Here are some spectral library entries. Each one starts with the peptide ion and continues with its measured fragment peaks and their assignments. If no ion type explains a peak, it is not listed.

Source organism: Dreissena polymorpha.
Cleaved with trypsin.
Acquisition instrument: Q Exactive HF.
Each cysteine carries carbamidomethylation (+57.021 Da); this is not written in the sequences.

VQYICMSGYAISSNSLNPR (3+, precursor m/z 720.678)
874.437, 100.0 [y8+]; 272.171, 44.1 [y2+]; 787.406, 39.3 [y7+]; 228.134, 32.1 [b2+]; 987.525, 28.5 [y9+]; 175.119, 24.3 [y1+]; 700.375, 22.0 [y6+]; 405.213, 21.7 [int. QYI]
391.197, 19.6 [b3+]; 386.213, 18.5 [y3+]; 586.331, 17.5 [y5+]; 1058.558, 17.5 [y10+]; 504.283, 17.3 [b4+]; 292.129, 16.4 [int. GYA]; 255.145, 12.5 [y2-NH3+]; 499.297, 10.6 [y4+]
856.435, 10.4 [y8-H2O+]; 211.107, 10.2 [b2-NH3+]; 369.189, 7.6 [y3-NH3+]; 664.311, 6.3 [b5+]; 1278.636, 6.0 [y12+]; 379.161, 5.9 [int. SGYA]; 1173.511, 5.6 [b10+]; 770.376, 5.4 [y7-NH3+]
308.125, 5.2 [int. SGY]
Estimated probability: 99%

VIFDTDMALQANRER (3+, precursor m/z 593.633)
783.870, 100.0 [y13++]; 185.165, 92.5 [a2+]; 652.823, 59.8 [y11++]; 544.786, 53.9 [y9++]; 710.336, 28.7 [y12++]; 175.119, 25.4 [y1+]; 213.160, 22.2 [b2+]; 756.374, 12.7 [y6-NH3+]
263.103, 11.8 [int. FD]; 869.463, 11.7 [y7-NH3+]; 628.311, 10.9 [y5-NH3+]; 940.495, 10.7 [y8-NH3+]; 557.275, 9.0 [y4-NH3+]; 840.415, 8.4 [y14++]; 235.108, 7.7 [int. FD-CO]; 602.299, 7.6 [y10++]
774.860, 5.7 [y13-H2O++]; 479.264, 5.1 [y8++]; 185.129, 4.9 [int. AL]; 643.820, 2.8 [y11-H2O++]; 1071.546, 2.8 [y9-NH3+]; 479.180, 2.7 [int. FDTD]; 701.829, 2.7 [y12-NH3++]; 332.108, 2.6 [int. DTD]
701.334, 2.4 [y12-H2O++]; 773.396, 2.2 [y6+]
Estimated probability: 99%

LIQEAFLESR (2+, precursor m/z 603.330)
86.097, 100.0 [L/I immonium]; 199.181, 65.6 [a2+]; 979.485, 44.9 [y8+]; 722.384, 36.3 [y6+]; 851.425, 34.5 [y7+]; 262.151, 32.7 [y2+]; 651.346, 24.1 [y5+]; 120.081, 22.4 [F immonium]
101.071, 21.6 [Q immonium]; 481.242, 21.1 [y8-H2O++]; 504.278, 20.5 [y4+]; 391.194, 17.9 [y3+]; 962.457, 17.5 [y8-NH3+]; 175.119, 12.1 [y1+]; 227.175, 10.4 [b2+]; 84.045, 9.6 [E-H2O immonium]
961.476, 8.0 [y8-H2O+]; 258.107, 7.8 [int. QE]; 329.144, 6.2 [int. QEA]; 240.098, 5.7 [int. QE-H2O]; 355.233, 5.2 [b3+]; 242.149, 4.1 [int. IQ]; 158.092, 3.9 [y1-NH3+]; 245.125, 3.8 [y2-NH3+]
833.411, 3.8 [y7-H2O+]; 230.112, 2.2 [int. QE-CO]; 219.114, 2.0 [int. AF]; 191.118, 1.9 [int. AF-CO]; 484.273, 1.8 [b4+]; 390.205, 1.7 [int. FLE]; 261.159, 1.7 [int. FL]; 233.165, 1.6 [int. FL-CO]
1092.578, 1.5 [y9+]
Estimated probability: 99%

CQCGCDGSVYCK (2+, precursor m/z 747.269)
307.142, 100.0 [y2+]; 133.043, 94.1 [a1+]; 470.210, 81.7 [y3+]; 289.096, 77.4 [b2+]; 272.069, 55.7 [b2-NH3+]; 1205.428, 45.8 [y10+]; 1045.402, 44.0 [y9+]; 828.358, 25.8 [y7+]
713.323, 25.2 [y6+]; 136.076, 24.5 [Y immonium]; 449.128, 19.3 [b3+]; 271.086, 14.7 [b2-H2O+]; 324.100, 14.5 [int. YC]; 130.086, 14.4 [y1-NH3+]; 129.102, 14.1 [y1-H2O+]; 147.112, 13.5 [y1+]
Estimated probability: 99%

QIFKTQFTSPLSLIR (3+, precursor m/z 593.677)
698.456, 100.0 [y6+]; 785.489, 55.7 [y7+]; 488.319, 49.0 [y4+]; 875.488, 45.3 [b7-H2O+]; 886.546, 32.8 [y8+]; 601.406, 29.9 [y5+]; 214.155, 23.8 [a2+]; 175.119, 20.1 [y1+]
349.731, 19.6 [y6++]; 183.149, 16.9 [int. PL-CO]; 729.392, 13.7 [b6-NH3+]; 1033.615, 13.3 [y9+]; 276.169, 12.5 [int. FK]; 224.140, 11.5 [b2-H2O+]; 1262.705, 9.6 [y11+]; 230.112, 9.5 [int. TQ]
298.176, 8.1 [int. SPL]; 681.431, 7.8 [y6-NH3+]; 211.144, 7.8 [int. PL]; 371.207, 7.7 [b3-H2O+]; 271.175, 7.4 [y2-NH3+]; 393.248, 5.5 [y7++]; 288.203, 5.4 [y2+]; 1161.663, 5.2 [y10+]
280.166, 2.9 [int. SPL-H2O]; 401.286, 2.9 [y3+]; 242.150, 2.9 [b2+]; 618.358, 2.8 [b5+]
Estimated probability: 99%